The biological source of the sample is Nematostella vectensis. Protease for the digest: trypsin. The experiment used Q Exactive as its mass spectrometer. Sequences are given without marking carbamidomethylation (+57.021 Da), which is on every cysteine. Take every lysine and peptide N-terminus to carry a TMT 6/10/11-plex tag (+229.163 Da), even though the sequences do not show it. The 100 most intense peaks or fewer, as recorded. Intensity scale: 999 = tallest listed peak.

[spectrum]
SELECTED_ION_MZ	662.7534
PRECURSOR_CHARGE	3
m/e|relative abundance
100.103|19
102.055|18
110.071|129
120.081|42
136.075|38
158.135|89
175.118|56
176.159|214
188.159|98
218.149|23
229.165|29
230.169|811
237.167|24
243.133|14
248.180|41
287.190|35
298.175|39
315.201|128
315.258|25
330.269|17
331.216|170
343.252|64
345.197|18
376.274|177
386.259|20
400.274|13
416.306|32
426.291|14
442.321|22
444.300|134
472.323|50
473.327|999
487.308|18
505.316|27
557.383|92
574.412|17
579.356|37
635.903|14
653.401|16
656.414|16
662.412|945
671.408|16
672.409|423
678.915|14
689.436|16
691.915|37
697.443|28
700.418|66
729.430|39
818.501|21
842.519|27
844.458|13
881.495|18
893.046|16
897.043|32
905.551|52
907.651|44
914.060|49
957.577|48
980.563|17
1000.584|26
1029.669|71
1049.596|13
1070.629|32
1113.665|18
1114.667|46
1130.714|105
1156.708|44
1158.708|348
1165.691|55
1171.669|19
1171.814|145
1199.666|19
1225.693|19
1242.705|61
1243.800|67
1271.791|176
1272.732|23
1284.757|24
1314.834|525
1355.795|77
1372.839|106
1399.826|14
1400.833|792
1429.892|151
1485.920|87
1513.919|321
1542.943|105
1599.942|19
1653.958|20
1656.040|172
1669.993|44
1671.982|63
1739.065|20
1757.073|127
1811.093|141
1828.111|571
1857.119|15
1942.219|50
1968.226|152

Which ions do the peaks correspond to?
473.33  y2
230.17  cleaved tag
1400.83  b8
1314.83  y7
672.41  b4
1158.71  b6
1513.92  b9
376.27  y1
1271.79  b7
1656.04  y10
331.22  b1
444.30  b2
1372.84  a8
1130.71  a6
1542.94  y9
557.38  b3
1485.92  a9
1029.67  b5
1243.80  a7
957.58  y6
729.43  int(KEIE)
691.92  b8-H2O 2+
416.31  a2
697.44  y4-H2O
237.17  y2 2+
102.06  imm. E
487.31  int(KE)
426.29  b2-H2O
243.13  int(EI)

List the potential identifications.
TLLDKEIEIPK - very high, 99%

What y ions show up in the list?
y1, y2, y6, y7, y9 and y10.